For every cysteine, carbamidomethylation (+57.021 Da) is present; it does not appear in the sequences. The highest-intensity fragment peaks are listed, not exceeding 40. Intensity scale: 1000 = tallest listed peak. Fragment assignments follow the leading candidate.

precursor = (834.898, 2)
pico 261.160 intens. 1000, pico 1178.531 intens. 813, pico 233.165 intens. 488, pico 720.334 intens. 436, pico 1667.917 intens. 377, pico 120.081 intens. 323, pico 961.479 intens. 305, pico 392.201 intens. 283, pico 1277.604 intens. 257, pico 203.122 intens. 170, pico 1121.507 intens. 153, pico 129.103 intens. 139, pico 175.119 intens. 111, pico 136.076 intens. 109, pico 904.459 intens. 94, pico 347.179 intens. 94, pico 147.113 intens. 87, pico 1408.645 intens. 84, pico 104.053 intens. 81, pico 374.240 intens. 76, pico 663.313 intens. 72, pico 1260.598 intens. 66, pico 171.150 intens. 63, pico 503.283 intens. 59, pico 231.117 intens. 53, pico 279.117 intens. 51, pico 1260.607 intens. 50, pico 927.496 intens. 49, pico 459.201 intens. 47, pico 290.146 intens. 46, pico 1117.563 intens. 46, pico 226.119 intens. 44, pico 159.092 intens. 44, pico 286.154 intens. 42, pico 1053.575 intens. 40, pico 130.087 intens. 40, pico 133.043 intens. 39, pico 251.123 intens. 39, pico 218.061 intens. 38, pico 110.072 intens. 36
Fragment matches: y1 (147.113), y3 (374.240), y4 (503.283), y5 (663.313), y6 (720.334), y8 (904.459), y9 (961.479), y10 (1121.507), y11 (1178.531), y12 (1277.604), y13 (1408.645), b2 (261.160), b3 (392.201), y1-18 (129.103), y1-17 (130.087), a2 (233.165), internal-MV-28 (203.122), internal-GC (218.061), internal-MV (231.117), internal-FM-28 (251.123), internal-FM (279.117), imm. M (104.053), imm. F (120.081), imm. C(cam) (133.043)
Ranked matches:
  LFMVGCGALGCENIK - confident
Elemental formula: C71H117N19O21S3 | Matched intensity: 80% | Bond coverage: 11 of 14 | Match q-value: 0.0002 | Protein: Ubiquitin-like 1-activating enzyme E1A (Tb09.211.3610, Q38DE8) | Taxon: Trypanosoma brucei | Observed mass: 1667.781 Da

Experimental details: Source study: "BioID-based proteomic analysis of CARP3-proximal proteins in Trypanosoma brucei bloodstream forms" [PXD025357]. Sample origin: Trypanosoma brucei. The sample: material: cells; time: bloodstream form. The digesting enzyme was trypsin. The data come from Q Exactive. Fragment m/z values are singly charged equivalents where a charge could be assigned, and as recorded otherwise.